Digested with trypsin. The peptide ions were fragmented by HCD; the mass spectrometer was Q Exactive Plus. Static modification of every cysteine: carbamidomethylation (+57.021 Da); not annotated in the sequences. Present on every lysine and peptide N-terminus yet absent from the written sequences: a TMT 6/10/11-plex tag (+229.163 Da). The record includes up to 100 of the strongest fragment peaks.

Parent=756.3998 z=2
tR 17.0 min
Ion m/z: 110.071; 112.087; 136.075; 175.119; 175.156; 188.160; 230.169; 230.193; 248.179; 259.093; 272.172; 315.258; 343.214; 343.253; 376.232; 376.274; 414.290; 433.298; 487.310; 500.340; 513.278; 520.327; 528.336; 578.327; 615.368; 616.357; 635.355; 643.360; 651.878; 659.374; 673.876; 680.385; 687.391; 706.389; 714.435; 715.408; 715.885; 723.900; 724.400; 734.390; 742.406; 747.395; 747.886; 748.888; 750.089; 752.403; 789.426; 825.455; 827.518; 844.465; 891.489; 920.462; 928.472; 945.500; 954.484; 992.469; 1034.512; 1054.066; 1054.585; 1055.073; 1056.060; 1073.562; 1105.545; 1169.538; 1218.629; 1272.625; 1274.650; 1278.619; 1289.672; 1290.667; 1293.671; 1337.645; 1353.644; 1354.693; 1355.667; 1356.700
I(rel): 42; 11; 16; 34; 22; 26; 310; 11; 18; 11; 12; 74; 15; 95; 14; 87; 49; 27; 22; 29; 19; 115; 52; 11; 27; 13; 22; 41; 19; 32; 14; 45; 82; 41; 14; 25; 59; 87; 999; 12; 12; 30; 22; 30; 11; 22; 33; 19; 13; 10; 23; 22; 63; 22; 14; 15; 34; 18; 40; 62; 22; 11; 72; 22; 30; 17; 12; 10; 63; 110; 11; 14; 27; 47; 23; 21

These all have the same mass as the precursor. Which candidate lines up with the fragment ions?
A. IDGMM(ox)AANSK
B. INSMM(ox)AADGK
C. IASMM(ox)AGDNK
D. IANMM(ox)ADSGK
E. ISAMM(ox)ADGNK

Selected: D, IANMM(ox)ADSGK. How many b and y ions match? 3 for A, 4 for B, 4 for C, 11 for D and 3 for E.

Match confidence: very likely, 95%
Matched peaks:
- 230.169: tag ion
- 315.258: a1
- 343.253: b1
- 376.274: y1
- 414.290: b2
- 433.298: y2
- 500.340: a3
- 520.327: y3
- 528.336: b3
- 635.355: y4
- 659.374: b4
- 706.389: y5
- 724.400: p-CH4SO++
- 742.406: b5-CH4SO
- 747.395: p-H2O++
- 747.886: p-NH3++
- 789.426: y6-CH4SO
- 920.462: y7-CH4SO
- 928.472: b7-CH4SO
- 992.469: b7
- 1034.512: y8-CH4SO
- 1105.545: y9-CH4SO
- 1169.538: y9